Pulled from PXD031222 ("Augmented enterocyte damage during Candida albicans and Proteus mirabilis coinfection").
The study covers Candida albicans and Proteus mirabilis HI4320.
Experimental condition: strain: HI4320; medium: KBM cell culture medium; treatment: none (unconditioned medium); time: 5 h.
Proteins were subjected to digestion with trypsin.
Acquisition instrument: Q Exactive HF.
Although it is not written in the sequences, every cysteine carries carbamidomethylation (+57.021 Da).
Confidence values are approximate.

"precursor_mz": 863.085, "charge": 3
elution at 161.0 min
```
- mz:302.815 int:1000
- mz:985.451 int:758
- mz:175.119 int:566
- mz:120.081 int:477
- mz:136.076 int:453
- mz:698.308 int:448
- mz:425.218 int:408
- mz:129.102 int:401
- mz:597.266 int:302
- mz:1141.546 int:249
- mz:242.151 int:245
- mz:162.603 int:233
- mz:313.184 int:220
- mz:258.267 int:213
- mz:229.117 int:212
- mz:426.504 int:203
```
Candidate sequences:
- EMGTGLVVTELMGQGVSTVTGDYSR [highly likely]
PTMs: none
Calculated mass: 2586.2306 Da
Cleavages seen: 6 of 24
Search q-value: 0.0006
Fragment matches:
```
- mz:302.815 int:1000 label:none
- mz:985.451 int:758 label:y9
- mz:175.119 int:566 label:y1
- mz:120.081 int:477 label:none
- mz:136.076 int:453 label:Imm-Y
- mz:698.308 int:448 label:y6
- mz:425.218 int:408 label:y3
- mz:129.102 int:401 label:none
- mz:597.266 int:302 label:y5
- mz:1141.546 int:249 label:y11
- mz:242.151 int:245 label:none
- mz:162.603 int:233 label:none
- mz:313.184 int:220 label:none
- mz:258.267 int:213 label:none
- mz:229.117 int:212 label:none
- mz:426.504 int:203 label:none
```